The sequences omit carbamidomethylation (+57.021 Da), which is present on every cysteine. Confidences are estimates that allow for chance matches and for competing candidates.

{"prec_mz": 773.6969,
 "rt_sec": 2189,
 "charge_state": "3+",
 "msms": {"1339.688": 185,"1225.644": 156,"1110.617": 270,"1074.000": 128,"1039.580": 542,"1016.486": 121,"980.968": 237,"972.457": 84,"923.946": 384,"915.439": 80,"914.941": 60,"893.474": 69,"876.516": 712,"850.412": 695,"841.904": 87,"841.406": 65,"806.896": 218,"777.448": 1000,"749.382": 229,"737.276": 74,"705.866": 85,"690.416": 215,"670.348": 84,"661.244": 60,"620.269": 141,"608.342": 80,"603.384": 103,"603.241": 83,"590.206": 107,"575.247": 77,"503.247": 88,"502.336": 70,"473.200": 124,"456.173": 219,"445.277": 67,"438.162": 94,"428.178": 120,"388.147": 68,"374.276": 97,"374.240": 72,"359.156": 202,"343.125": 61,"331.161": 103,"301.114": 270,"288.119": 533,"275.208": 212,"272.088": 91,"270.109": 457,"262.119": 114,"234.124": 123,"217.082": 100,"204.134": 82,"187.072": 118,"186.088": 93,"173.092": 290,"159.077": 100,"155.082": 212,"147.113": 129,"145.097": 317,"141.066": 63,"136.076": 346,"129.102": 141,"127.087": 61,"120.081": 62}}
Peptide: ATDANFSDSANDAYVSSTQVKK, probability 99%
Mass error: +1.1 ppm | Backbone bonds with an ion: 20 of 21 | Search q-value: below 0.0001 | From protein: Transcription termination factor Rho (rho, A0AA86AJW6) | Position in protein: 123-144 | Organism: Sulfurospirillum multivorans | Neutral mass: 2318.069 Da
Peak assignments:
147.113,y1+
275.208,y2+
374.276,y3+
502.336,y4+
603.384,y5+
690.416,y6+
777.448,y7+
876.516,y8+
1039.580,y9+
1110.617,y10+
1225.644,y11+
1339.688,y12+
670.348,y12++
705.866,y13++
749.382,y14++
806.896,y15++
850.412,y16++
923.946,y17++
980.968,y18++
1016.486,y19++
1074.000,y20++
173.092,b2+
288.119,b3+
359.156,b4+
473.200,b5+
620.269,b6+
129.102,y1-H2O+
841.406,y16-H2O++
841.904,y16-NH3++
914.941,y17-H2O++
915.439,y17-NH3++
972.457,y18-NH3++
155.082,b2-H2O+
270.109,b3-H2O+
456.173,b5-NH3+
603.241,b6-NH3+
145.097,a2+
331.161,a4+
141.066,internal SA-H2O
159.077,internal SA
186.088,internal AN
187.072,internal DA
217.082,internal TD
234.124,internal NF-CO
262.119,internal NF
301.114,internal DAN
388.147,internal DSAN
120.081,F immonium
136.076,Y immonium

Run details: The study covers Sulfurospirillum multivorans and Sulfurospirillum cavolei NBRC 109482. Cells lysed by bead mill; crude extract run briefly into SDS gel, band excised, reduced, alkylated, trypsin digested, ZipTip desalted; nano-LC C18 90 min gradient, Orbitrap Fusion DDA with HCD. The digestion used trypsin. Precursors were fragmented using HCD; instrument: Orbitrap Fusion.